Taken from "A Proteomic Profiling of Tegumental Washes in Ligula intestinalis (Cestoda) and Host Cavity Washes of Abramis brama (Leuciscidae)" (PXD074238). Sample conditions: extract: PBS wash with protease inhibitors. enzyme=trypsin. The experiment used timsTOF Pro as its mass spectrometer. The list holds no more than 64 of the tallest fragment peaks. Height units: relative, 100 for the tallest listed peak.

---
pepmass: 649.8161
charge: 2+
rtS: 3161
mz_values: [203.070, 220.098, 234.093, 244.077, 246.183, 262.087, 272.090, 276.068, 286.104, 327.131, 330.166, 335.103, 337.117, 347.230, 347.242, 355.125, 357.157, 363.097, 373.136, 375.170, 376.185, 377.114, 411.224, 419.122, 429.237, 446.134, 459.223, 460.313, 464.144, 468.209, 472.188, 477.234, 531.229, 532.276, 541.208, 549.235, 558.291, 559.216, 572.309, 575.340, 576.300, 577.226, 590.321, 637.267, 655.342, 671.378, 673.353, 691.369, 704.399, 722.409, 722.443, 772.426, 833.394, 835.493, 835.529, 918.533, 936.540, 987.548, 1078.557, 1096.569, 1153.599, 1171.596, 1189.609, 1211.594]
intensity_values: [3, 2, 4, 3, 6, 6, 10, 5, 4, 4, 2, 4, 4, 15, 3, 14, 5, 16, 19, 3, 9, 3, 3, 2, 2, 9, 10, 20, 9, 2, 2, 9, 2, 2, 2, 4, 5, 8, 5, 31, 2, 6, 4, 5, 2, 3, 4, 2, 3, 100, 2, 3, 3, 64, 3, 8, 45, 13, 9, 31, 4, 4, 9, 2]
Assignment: no peptide assigned